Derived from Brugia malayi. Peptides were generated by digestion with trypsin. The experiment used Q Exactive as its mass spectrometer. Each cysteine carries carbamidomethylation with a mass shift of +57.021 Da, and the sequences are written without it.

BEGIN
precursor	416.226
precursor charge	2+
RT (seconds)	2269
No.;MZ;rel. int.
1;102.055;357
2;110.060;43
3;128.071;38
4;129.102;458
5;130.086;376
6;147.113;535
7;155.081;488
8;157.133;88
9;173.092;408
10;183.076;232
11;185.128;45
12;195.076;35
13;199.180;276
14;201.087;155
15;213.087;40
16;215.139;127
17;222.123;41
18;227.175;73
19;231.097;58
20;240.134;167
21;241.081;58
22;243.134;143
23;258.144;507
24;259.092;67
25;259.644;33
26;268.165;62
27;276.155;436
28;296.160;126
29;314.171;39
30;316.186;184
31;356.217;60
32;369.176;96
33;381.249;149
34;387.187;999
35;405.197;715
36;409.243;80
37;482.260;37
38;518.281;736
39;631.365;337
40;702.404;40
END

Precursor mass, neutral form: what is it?
830.437 Da. Working: subtract the proton mass 1.00728 from the m/z, then multiply by 2.

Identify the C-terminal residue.
That is lysine (K).

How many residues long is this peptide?
7 amino acid residues.

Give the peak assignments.
147.113,y1 +K
276.155,y2 +E
405.197,y3 +E
518.281,y4 +I
259.644,y4++
631.365,y5 +L
316.186,y5++
702.404,y6 +A
201.087,b2 +EA
314.171,b3 +L
129.102,y1-H2O
130.086,y1-NH3
258.144,y2-H2O
387.187,y3-H2O
183.076,b2-H2O
296.160,b3-H2O
409.243,b4-H2O
102.055,a1
173.092,a2
157.133,int. AL-CO
185.128,int. AL
199.180,int. LI-CO
215.139,int. IE-CO
227.175,int. LI
231.097,int. EE-CO
241.081,int. EE-H2O
243.134,int. IE
259.092,int. EE
356.217,int. LIE

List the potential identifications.
EALIEEK [almost certain, 99%]

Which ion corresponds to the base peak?
The signal at m/z 387.187 is annotated y3-H2O: the last 3 residues (EEK), charge 1+ after loss of water.

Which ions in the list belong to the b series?
b2 and b3.